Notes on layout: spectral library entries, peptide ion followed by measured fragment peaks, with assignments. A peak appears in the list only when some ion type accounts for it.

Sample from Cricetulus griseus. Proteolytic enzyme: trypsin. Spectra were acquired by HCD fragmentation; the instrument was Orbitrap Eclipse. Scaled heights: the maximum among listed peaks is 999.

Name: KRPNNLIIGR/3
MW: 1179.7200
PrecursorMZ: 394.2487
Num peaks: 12
112.087 171 imm(R-NH3)
158.093 201 y1-NH3
175.119 970 y1
232.141 173 y2
297.162 193 b5-NH3^2
341.219 156 internal-NLI
345.225 999 y3
353.704 203 b6-NH3^2
458.309 864 y4
593.317 318 b5-NH3
610.343 309 b5
723.426 202 b6
Probability correct: 99%

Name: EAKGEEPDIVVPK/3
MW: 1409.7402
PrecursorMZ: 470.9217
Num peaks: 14
129.102 837 y1-H2O
147.113 179 y1
226.155 220 y2-H2O
244.166 999 y2
343.235 283 y3
384.238 322 y7^2
442.303 278 y4
497.237 267 b5-H2O
555.388 177 y5
626.280 294 b6-H2O
644.291 167 b6
670.415 173 y6
838.360 228 b8-H2O
856.370 166 b8
Probability correct: 99%